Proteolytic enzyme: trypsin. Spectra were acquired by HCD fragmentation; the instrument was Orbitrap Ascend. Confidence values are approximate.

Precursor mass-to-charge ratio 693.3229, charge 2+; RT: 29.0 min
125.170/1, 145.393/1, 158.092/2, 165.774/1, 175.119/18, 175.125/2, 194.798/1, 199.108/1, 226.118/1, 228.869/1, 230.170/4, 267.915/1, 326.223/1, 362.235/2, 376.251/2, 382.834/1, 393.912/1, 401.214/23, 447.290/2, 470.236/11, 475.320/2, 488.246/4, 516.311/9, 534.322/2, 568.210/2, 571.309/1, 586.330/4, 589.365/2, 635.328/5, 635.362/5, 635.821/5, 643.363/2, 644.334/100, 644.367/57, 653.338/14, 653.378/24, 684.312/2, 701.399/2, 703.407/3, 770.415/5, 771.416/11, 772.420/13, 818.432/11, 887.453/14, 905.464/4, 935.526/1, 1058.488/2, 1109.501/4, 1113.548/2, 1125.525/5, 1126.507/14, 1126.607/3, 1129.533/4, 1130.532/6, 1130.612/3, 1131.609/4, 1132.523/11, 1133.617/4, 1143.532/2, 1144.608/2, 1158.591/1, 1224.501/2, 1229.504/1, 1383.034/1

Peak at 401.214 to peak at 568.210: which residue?
The distance between the peaks is 166.996, which fits the residue mass of serine (S) with phosphorylation, 166.998.

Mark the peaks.
ion	m/z
y1	175.119
y3	401.214
y4	568.210
b1	362.235
b2	475.320
b3	589.365
b4	703.407
b5	818.432
y1-NH3	158.092
y4-H3PO4	470.236
b6-H3PO4	887.453
b8-H3PO4	1113.548
precursor-H3PO4++	644.334
precursor-H2O++	684.312

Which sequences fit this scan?
[+304.2071]-GLNNDS[+79.9663]PER - 99%

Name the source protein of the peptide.
SLIT-ROBO Rho GTPase-activating protein 1 (SRGAP1, Q7Z6B7), residues 901 to 909.

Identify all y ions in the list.
y1, y3 and y4.

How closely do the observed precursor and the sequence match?
Compared with the calculated m/z (693.3227), the error amounts to +0.3 ppm.